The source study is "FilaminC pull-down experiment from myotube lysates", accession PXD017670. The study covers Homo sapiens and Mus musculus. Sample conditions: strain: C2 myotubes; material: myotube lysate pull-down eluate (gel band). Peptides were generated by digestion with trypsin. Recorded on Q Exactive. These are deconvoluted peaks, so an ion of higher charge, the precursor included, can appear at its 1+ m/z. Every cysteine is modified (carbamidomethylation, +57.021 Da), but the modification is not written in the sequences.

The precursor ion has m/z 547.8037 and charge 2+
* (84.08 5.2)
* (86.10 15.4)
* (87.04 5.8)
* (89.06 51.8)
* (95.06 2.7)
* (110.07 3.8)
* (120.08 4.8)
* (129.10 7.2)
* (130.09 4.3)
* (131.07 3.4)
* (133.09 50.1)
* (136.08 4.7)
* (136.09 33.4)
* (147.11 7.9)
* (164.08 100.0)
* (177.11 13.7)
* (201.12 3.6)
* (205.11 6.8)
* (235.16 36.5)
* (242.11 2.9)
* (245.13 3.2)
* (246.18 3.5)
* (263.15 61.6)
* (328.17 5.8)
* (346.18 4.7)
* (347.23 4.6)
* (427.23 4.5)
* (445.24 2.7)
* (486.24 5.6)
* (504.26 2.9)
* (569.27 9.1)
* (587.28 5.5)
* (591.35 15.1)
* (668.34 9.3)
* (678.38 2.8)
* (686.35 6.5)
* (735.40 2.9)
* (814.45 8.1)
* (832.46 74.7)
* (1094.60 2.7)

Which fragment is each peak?
147.11: y1 +K, 246.18: y2 +V, 347.23: y3 +T, 591.35: y5 +PF, 678.38: y6 +S, 735.40: y7 +G, 832.46: y8 +P, 164.08: b1 +(+26.02)-H, 263.15: b2 +V, 504.26: b5 +PGS, 129.10: y1-H2O, 130.09: y1-NH3, 814.45: y8-H2O, 136.09: a1, 235.16: a2, 1094.60: precursor, 201.12: int TV, 242.11: int PGS, 245.13: int PF, 328.17: int PFT-H2O, 346.18: int PFT, 445.24: int PFTV, 486.24: int PGSPF, 587.28: int PGSPFT, 84.08: imm. K-NH3, 110.07: imm. H, 120.08: imm. F

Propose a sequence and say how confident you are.
(+26.02)-HVPGSPFTVK, 90%

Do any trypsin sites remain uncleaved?
Missed cleavages: none.

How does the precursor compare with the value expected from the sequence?
theoretical_mz=547.8033; error=+0.7 ppm.

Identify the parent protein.
Filamin-B (FLNB, O75369, Homo sapiens), residues 2079 to 2088 (other genes whose proteins hold it: 3).

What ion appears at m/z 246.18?
The ion observed at m/z 246.18 is y2. It represents the last 2 residues (VK), charge 1+.